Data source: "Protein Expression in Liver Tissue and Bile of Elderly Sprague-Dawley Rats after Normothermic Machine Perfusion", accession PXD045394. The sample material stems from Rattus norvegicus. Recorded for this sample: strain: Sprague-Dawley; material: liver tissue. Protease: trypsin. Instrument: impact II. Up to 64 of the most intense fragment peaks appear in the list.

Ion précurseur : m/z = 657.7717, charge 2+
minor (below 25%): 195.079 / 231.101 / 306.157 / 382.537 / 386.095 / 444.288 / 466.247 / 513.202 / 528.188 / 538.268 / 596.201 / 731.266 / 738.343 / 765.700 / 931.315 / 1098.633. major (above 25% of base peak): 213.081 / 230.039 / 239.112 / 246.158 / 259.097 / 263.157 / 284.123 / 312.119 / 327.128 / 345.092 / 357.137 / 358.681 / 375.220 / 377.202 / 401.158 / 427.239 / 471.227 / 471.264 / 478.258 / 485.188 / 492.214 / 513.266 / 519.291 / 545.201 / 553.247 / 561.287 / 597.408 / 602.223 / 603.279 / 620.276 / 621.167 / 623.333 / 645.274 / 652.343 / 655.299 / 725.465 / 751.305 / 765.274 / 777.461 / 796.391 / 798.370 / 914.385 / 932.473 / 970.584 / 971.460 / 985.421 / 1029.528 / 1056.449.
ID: EEAAYMQDMAR (confident)
Mods: none
Chemical formula: C53H83N15O20S2
Precursor mass error: -7.0 ppm
Intensity explained: 23%
Bond coverage: 7 of 10
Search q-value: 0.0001
Source protein: AarF domain containing kinase 5 (Adck5, G3V9I7)
Protein positions: 517-527
Species: Rattus norvegicus
Measured neutral mass: 1313.529 Da
Annotation: {"231.101": "a2", "246.158": "y2", "259.097": "b2", "312.119": "b3-H2O", "377.202": "y3", "492.214": "y4", "620.276": "y5", "914.385": "y7", "985.421": "y8", "1056.449": "y9"}